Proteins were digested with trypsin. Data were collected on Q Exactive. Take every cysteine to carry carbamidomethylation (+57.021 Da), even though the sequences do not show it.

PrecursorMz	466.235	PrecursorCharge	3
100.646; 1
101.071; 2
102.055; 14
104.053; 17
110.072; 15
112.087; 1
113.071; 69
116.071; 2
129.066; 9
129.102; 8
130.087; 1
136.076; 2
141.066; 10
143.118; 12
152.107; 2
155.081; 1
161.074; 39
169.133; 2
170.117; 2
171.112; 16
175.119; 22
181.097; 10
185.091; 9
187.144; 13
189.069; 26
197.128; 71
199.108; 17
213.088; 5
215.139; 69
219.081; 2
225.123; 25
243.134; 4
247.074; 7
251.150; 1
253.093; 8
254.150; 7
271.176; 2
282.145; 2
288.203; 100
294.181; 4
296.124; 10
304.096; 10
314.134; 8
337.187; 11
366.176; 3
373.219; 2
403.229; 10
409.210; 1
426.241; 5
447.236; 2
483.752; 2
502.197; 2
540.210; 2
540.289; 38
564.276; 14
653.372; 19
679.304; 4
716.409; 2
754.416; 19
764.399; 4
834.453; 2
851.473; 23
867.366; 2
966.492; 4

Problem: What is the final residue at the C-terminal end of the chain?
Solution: Arginine, R.

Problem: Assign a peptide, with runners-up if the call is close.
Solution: ELGMDPTIHDIR - 0.99

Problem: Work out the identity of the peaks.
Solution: 175.119 is y1 +R | 288.203 is y2 +I | 403.229 is y3 +D | 540.289 is y4 +H | 653.372 is y5 +I | 754.416 is y6 +T | 851.473 is y7 +P | 426.241 is y7++ | 966.492 is y8 +D | 483.752 is y8++ | 243.134 is b2 +EL | 271.176 is y2-NH3 | 834.453 is y7-NH3 | 225.123 is b2-H2O | 282.145 is b3-H2O | 102.055 is a1 | 215.139 is a2 | 143.118 is int LG-CO | 161.074 is int GM-CO | 171.112 is int LG | 181.097 is int PT-H2O | 185.091 is int DP-CO | 189.069 is int GM | 199.108 is int PT | 213.088 is int DP | 219.081 is int MD-CO | 247.074 is int MD | 251.150 is int IH | 253.093 is int HD | 296.124 is int DPT-H2O | 304.096 is int GMD | 314.134 is int DPT | 366.176 is int IHD | 564.276 is int PTIHD | 104.053 is imm. M | 110.072 is imm. H | 112.087 is imm. R-NH3

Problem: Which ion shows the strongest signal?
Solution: At m/z 288.203 the ion is y2, which denotes the last 2 residues (IR), charge 1+.

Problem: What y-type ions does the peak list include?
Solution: y1, y2, y3, y4, y5, y6, y7 and y8.